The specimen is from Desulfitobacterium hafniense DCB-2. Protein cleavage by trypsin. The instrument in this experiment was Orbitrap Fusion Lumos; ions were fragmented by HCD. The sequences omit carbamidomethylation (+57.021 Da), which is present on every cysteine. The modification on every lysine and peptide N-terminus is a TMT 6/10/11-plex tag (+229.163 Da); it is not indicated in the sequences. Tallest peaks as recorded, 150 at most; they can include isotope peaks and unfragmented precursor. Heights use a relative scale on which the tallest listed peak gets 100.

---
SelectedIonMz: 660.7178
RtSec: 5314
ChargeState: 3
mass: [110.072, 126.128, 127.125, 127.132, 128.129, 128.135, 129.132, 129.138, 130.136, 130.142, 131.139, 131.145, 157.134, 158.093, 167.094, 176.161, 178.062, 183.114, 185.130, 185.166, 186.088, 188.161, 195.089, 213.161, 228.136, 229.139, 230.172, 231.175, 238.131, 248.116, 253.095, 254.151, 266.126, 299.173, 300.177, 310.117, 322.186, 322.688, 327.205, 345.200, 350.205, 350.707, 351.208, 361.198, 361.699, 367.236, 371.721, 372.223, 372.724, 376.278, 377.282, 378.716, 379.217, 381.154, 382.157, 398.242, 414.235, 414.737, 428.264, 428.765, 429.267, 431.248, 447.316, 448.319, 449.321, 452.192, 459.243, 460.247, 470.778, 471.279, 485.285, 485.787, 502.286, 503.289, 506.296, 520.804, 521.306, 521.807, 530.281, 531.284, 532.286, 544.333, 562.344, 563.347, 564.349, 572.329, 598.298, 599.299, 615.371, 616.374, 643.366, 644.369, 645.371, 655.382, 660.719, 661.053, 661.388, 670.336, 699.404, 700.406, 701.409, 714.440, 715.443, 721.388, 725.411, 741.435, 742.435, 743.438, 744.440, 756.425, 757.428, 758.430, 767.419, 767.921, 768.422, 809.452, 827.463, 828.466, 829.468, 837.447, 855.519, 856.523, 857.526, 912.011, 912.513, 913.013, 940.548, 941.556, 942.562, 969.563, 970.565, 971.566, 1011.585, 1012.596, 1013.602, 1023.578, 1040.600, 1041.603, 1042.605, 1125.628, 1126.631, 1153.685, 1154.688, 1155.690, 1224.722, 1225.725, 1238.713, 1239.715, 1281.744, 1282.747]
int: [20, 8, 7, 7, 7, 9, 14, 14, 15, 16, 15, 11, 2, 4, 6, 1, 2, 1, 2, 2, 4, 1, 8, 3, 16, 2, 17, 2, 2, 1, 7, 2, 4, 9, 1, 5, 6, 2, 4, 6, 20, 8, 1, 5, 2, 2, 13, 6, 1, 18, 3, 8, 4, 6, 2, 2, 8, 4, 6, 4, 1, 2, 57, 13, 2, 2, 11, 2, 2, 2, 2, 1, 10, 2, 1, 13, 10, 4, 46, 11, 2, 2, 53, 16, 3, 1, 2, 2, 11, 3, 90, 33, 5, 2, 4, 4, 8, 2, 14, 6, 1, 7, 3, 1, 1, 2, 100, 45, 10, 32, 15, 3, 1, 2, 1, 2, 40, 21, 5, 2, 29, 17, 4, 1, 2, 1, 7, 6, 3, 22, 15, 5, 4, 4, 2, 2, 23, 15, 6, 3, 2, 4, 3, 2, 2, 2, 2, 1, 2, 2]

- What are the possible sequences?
  DNALVLNAIAGHDAK - confident, 99%

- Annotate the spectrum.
  742.435 b5, 643.366 b4, 447.316 y2, 562.344 y3, 530.281 b3, 743.438 b5 M+1, 827.463 y6, 644.369 b4 M+1, 756.425 y5, 855.519 b6, 1040.600 b8, 969.563 b7, 828.466 y6 M+1, 350.205 y4²⁺, 110.072 imm(H), 376.278 y1, 230.172 tag ion, 856.523 b6 M+1, 130.142 reporter ion, 563.347 y3 M+1, 228.136 int. LN, 1041.603 b8 M+1, 130.136 reporter ion, 757.428 y5 M+1, 131.139 reporter ion, 970.565 b7 M+1, 129.132 reporter ion, 129.138 reporter ion, 699.404 y4, 448.319 y2 M+1, 531.284 b3 M+1, 131.145 reporter ion, 615.371 a4, 459.243 b2, 744.440 b5 M+2, 502.286 a3, 128.135 reporter ion, 299.173 int. NAL, 661.388 p³⁺ M+2, 126.128 reporter ion, 195.089 int. GH, 378.716 y5²⁺, 414.235 y6²⁺, 350.707 y4²⁺ M+1, 940.548 y7, 253.095 int. HD, 127.132 reporter ion, 714.440 a5, 128.129 reporter ion, 127.125 reporter ion, 381.154 int. AGHD, 941.556 y7 M+1, 345.200 b1, 700.406 y4 M+1, 1042.605 b8 M+2, 167.094 int. GH-CO, 645.371 b4 M+2, 971.566 b7 M+2, 829.468 y6 M+2, 310.117 int. GHD, 414.737 y6²⁺ M+1, 857.526 b6 M+2, 327.205 int. VLN, 158.093 int. NA-CO, 266.126 int. AGH, 186.088 int. NA, 1012.596 y8 M+1, 1153.685 b9, 661.053 p³⁺ M+1, 1011.585 y8, 660.719 p³⁺, 379.217 y5²⁺ M+1, 377.282 y1 M+1, 1154.688 b9 M+1, 758.430 y5 M+2, 616.374 a4 M+1, 715.443 a5 M+1, 1125.628 y9, 942.562 y7 M+2, 213.161 int. LV, 564.349 y3 M+2, 157.134 int. AL-CO, 1126.631 y9 M+1, 1224.722 b10, 470.778 y7²⁺, 1282.747 b11 M+1, 503.289 a3 M+1, 1281.744 b11, 185.166 int. LV-CO, 431.248 a2, 1013.602 y8 M+2, 1225.725 b10 M+1, 398.242 int. NALV, 460.247 b2 M+1, 1238.713 y10, 229.139 int. LN M+1, 809.452 y6-H2O, 185.130 int. AL, 532.286 b3 M+2, 471.279 y7²⁺ M+1, 544.333 y3-H2O, 449.321 y2 M+2, 231.175 tag ion M+1, 1023.578 b8-NH3, 1155.690 b9 M+2, 382.157 int. AGHD M+1, 767.921 b13²⁺ M+1, 506.296 y8²⁺, 1239.715 y10 M+1, 300.177 int. NAL M+1, 768.422 b13²⁺ M+2, 701.409 y4 M+2, 351.208 y4²⁺ M+2, 767.419 b13²⁺, 725.411 b5-NH3

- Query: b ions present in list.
  b1, b2, b3, b4, b5, b6, b7, b8, b9, b10, b11 and b13.

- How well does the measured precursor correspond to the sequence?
  +5.6 ppm, based on a calculated m/z of 660.7141.